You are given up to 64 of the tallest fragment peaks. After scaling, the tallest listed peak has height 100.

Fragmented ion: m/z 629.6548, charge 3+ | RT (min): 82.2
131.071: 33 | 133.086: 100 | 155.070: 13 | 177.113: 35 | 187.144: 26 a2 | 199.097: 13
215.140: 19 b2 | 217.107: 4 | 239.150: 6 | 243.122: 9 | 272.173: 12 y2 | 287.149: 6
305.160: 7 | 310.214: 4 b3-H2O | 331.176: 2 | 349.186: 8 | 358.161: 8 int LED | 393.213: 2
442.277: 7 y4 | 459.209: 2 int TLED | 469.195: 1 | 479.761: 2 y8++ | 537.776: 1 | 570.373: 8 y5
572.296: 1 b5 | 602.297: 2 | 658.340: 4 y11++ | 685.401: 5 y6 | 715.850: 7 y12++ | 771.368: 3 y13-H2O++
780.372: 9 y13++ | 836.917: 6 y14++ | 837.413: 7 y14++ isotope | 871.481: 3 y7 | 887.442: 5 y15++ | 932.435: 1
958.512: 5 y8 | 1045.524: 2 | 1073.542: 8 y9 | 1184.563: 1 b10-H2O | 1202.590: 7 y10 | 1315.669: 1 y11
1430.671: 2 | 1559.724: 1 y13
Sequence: ITLEDLEDSWDKGIPR, probability 0.99
Modifications: none
Molecular formula: C83H131N21O29
Explained intensity: 40%
Bond coverage: 13 of 15
From protein: Pre-mRNA-processing-splicing factor 8, putative (PF3D7_0405400, Q8I1X5)
Observed mass: 1885.943 Da

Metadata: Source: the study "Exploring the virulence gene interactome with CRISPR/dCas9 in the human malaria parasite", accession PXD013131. The origin of the sample is Plasmodium falciparum 3D7. Conditions of this sample: strain: 3D7. Digested with trypsin. Acquired on Q Exactive HF-X with HCD.